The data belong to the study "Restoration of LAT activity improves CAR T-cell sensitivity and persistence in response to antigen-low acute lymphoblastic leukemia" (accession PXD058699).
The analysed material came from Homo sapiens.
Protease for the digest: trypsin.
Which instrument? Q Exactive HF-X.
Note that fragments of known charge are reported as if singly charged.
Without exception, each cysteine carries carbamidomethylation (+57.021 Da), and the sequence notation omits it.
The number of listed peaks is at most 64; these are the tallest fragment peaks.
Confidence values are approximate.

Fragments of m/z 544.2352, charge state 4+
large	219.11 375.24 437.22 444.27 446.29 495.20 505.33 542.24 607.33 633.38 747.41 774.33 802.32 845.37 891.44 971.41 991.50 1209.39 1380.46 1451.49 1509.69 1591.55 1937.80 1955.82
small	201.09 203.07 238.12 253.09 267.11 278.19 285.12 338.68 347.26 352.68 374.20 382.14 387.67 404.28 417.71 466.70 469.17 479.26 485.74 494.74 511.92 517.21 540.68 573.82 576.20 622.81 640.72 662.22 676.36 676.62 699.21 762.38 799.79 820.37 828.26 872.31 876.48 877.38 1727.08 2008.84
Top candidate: FASDDEHDEHDENGATGPVK[+4.0251]
Confidence in the match: 99%
Modified residues: a SILAC label on K20; Molecular formula: C89H124[2H]4N26O38; Mass error: -0.8 ppm; Share of listed intensity explained: 25%; Bond coverage: 10 of 19; Protein's organism: Homo sapiens; Order not shown by the fragments: F1-A2, S3-D4, D5-E6, H7-H10, E12-N13, P18-K20
Explained peaks:
mz,ion
219.11,b2
347.26,y3
404.28,y4
505.33,y5
633.38,y7
640.72,b11-H2O^2
799.79,b14^2
876.48,y9
877.38,y16^2
991.50,y10
1509.69,y14
1937.80,y18-H2O
1955.82,y18
2008.84,y19-H2O